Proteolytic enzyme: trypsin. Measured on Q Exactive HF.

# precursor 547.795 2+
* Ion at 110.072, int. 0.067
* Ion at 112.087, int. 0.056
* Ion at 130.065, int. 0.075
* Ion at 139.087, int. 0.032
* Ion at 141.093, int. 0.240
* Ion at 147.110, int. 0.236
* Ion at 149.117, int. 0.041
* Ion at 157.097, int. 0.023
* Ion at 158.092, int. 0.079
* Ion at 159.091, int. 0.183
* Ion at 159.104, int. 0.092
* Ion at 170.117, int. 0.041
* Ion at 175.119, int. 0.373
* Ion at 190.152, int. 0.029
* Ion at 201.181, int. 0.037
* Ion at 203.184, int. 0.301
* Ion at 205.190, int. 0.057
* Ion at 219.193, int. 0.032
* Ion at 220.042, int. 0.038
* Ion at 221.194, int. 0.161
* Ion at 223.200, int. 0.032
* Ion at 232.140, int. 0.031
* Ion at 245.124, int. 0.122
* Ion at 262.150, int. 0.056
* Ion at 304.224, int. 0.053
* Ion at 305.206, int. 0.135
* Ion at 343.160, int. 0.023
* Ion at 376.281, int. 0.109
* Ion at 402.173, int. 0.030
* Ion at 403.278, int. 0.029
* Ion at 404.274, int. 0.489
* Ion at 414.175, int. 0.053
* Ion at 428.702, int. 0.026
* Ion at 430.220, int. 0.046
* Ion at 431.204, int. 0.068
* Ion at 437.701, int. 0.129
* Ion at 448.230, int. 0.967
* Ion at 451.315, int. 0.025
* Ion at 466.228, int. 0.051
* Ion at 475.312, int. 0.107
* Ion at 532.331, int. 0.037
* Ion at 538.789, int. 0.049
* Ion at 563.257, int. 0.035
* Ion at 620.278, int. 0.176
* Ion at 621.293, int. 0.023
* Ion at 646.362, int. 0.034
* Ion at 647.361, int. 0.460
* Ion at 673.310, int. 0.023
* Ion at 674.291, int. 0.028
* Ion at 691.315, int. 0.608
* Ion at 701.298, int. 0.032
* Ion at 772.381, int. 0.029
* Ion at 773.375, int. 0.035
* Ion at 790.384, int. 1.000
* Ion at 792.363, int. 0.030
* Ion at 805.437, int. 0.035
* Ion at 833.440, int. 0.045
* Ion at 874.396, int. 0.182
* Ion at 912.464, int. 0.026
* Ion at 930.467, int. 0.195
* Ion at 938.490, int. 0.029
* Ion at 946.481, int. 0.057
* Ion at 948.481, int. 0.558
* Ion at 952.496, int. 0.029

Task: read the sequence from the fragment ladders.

The precursor appears at m/z 547.795 with charge 2+; its neutral mass is 1093.575 Da.

Start at 19.018 (water plus a proton) and follow the y series from the C-terminus:
y1 175.119: +156.101 = R
y2 262.150: +87.031 = S
y3 448.230: +186.080 = W
y4 563.257: +115.027 = D
y5 620.278: +57.021 = G
y6 691.315: +71.037 = A
The last y ion falls 403.27 short of MH+, which corresponds to V with the terminal +304.21

From a start of one proton (1.007), the b ions read from the N-terminal end:
b1 404.274: +403.267 = V with the terminal +304.21
b2 475.312: +71.038 = A
b3 532.331: +57.019 = G
b4 647.361: +115.030 = D
b5 833.440: +186.079 = W
Beyond the last b ion, up to the whole peptide (MH+, less water): 243.13 = a gap that could be R + S

The peptide matched here is [+304.2054]-VAGDWSR; its mass is calculated as 1093.582 Da.

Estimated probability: 99%
Matched peaks:
112.087	immonium R-NH3
158.092	y1-NH3
159.091	immonium W
175.119	y1
245.124	y2-NH3
262.150	y2
376.281	a1
404.274	b1
430.220	y3-H2O
431.204	y3-NH3
448.230	y3
475.312	b2
532.331	b3
538.789	precursor-H2O^2
563.257	y4
620.278	y5
647.361	b4
673.310	y6-H2O
674.291	y6-NH3
691.315	y6
833.440	b5